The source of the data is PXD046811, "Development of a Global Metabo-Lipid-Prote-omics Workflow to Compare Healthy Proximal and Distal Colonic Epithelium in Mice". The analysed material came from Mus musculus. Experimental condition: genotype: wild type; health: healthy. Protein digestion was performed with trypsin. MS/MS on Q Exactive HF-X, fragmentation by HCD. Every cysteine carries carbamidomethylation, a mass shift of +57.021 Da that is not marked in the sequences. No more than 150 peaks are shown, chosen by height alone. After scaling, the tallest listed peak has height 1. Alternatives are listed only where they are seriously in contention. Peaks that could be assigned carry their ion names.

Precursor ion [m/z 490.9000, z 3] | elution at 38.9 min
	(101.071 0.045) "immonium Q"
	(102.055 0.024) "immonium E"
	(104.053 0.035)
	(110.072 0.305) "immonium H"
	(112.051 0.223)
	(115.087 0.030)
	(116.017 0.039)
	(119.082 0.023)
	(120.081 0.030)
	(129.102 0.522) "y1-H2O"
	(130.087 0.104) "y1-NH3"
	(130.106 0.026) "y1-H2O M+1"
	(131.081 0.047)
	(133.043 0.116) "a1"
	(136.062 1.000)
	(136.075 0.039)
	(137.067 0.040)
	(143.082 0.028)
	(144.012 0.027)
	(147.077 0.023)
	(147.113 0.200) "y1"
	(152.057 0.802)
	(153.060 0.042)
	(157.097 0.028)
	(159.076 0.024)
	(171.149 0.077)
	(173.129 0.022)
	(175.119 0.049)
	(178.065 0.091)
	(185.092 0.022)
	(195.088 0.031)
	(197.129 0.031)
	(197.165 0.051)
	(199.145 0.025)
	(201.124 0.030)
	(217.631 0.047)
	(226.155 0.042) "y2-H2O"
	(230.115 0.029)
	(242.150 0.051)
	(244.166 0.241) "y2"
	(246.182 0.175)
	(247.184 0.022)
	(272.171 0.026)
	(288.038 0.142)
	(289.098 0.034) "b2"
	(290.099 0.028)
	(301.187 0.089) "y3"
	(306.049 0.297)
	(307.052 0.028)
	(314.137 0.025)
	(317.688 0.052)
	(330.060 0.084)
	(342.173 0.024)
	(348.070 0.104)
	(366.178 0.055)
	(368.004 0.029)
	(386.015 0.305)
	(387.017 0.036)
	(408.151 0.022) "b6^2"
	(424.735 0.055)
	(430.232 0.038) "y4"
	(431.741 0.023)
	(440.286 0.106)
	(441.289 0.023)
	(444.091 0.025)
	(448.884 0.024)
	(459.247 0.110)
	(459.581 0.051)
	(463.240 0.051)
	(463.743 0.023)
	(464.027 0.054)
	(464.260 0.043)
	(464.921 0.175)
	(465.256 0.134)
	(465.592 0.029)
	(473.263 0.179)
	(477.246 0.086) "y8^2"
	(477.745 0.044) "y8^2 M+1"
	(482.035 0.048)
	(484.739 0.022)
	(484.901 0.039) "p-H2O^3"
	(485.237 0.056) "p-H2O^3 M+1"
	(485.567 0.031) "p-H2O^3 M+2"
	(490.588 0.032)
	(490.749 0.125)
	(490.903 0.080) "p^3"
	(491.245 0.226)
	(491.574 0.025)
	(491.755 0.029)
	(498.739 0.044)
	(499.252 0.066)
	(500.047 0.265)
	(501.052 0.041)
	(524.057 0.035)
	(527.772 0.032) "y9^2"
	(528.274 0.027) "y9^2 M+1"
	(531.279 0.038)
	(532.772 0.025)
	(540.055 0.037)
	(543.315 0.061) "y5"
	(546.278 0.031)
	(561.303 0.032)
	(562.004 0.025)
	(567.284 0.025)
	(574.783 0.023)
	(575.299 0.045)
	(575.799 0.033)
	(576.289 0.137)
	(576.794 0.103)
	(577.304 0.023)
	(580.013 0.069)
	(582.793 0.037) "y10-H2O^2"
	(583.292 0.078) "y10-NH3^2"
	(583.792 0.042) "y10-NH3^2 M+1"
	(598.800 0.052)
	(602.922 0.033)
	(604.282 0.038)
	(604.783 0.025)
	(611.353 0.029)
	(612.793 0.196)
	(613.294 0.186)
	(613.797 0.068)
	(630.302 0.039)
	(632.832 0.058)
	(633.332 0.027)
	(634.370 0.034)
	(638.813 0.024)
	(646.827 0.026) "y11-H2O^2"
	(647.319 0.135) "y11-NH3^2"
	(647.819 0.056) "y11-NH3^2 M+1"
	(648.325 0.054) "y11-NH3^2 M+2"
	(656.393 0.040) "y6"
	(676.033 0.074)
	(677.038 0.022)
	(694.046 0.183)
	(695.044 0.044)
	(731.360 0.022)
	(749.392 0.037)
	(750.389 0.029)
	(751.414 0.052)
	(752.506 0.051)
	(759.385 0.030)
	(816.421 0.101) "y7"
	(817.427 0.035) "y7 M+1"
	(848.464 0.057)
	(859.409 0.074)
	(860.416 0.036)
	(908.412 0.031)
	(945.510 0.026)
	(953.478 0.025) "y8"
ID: CQQTHCIIEGPK
P(correct): 99%
Also possible: none found
Modifications: only the fixed ones
Chemical formula: C60H99N19O20S2
Precursor mass error: +1.8 ppm
Explained intensity: 25%
Cleavages seen: 10 of 11
Measured neutral mass: 1469.678 Da
Order not fixed by the main ion series: C1-Q2